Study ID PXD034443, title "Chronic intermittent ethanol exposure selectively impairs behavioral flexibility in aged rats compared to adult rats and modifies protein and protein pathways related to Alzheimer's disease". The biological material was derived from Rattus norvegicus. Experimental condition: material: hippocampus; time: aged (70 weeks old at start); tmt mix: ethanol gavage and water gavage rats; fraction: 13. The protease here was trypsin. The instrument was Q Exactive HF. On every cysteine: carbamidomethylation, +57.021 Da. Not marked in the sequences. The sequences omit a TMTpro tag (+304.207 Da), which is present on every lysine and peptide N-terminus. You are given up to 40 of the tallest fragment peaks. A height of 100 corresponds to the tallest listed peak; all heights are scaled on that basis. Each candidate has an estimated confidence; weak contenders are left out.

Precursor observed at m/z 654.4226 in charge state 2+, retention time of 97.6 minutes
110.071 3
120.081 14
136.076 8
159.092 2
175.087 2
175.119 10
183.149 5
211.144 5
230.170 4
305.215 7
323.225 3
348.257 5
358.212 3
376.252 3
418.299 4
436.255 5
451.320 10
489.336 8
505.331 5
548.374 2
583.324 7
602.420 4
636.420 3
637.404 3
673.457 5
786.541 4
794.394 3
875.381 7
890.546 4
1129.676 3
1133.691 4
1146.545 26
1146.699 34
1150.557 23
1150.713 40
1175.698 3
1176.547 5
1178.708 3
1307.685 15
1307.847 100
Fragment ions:
ion	m/z
y1 +R	175.119
y8	890.546
b1 +L	418.299
b2 +A	489.336
b3 +L	602.420
b4 +A	673.457
b5 +L	786.541
y3-17	358.212
F immonium	120.081
tag ion	305.215
Call: LALALFSLR (fairly high)
Modified residues: only the fixed ones; Chemical formula: C56[13C]7H107N13[15N]2O14; Calculated mass: 1306.8297 Da; Mass error: +0.7 ppm; Matched intensity: 16%; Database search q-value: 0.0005; Species: Rattus norvegicus; Observed mass: 1306.831 Da; Order not fixed by the main ion series: F6-L8